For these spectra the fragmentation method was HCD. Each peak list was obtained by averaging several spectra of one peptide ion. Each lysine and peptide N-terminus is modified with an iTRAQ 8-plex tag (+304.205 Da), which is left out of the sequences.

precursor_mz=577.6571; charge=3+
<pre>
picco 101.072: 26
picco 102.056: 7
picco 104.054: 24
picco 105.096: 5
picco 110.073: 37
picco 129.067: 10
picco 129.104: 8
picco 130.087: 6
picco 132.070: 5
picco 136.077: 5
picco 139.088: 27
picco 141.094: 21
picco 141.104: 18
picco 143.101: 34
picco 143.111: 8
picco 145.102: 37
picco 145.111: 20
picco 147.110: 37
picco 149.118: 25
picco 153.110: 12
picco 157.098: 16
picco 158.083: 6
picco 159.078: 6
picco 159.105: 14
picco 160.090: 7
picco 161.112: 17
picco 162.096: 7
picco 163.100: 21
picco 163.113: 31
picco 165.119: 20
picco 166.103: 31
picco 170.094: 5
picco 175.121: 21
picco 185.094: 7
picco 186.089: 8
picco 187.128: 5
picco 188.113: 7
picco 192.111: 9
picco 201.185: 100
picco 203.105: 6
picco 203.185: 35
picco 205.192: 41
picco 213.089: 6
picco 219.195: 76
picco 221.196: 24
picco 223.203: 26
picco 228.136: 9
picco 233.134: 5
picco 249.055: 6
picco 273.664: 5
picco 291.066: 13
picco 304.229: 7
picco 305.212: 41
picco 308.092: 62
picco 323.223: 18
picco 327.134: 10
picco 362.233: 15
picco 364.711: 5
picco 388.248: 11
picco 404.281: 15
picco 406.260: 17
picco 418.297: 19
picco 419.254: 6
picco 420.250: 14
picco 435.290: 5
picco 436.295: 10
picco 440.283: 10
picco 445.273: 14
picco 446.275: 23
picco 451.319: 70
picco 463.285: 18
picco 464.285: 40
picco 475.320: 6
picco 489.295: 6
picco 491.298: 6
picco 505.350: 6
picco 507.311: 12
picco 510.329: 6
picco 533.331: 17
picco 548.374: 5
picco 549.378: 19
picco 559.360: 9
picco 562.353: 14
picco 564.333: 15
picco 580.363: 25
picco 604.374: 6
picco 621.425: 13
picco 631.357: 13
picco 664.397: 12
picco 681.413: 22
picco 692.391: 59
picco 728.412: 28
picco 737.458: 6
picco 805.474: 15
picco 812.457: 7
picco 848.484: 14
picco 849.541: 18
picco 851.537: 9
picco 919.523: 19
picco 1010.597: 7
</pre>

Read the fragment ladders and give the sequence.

The neutral mass calculated from the precursor m/z 577.6571 and charge 3+ is 1729.949 Da.

y ions read from the C-terminal end; the starting point is water plus a proton (19.018):
y1 451.319: +432.301 = K(+304.21)
y2 580.363: +129.044 = E
y3 681.413: +101.050 = T
y4 812.457: +131.044 = M
MH+ exceeds the last y ion by 918.50, corresponding to an unassigned stretch

b ions read from the N-terminal end; the starting point is a proton (1.007):
b1 406.260: +405.253 = T with the terminal +304.21
b2 507.311: +101.051 = T
b3 564.333: +57.022 = G
b4 692.391: +128.058 = Q
b5 805.474: +113.083 = L/I
b6 919.523: +114.049 = N

The peptide comes out as TTGQLNMTEK, calculated mass 1729.949 Da. The masses do not tell L from I, so that choice is not read from the ladders.

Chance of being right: 0.99
Fragment annotation: 101.072: immonium Q, 102.056: immonium E, 104.054: immonium M, 305.212: cleaved tag, 406.260: b1, 451.319: y1, 489.295: b2-18, 507.311: b2, 562.353: y2-18, 564.333: b3, 580.363: y2, 664.397: a4, 681.413: y3, 692.391: b4, 805.474: b5, 812.457: y4, 919.523: b6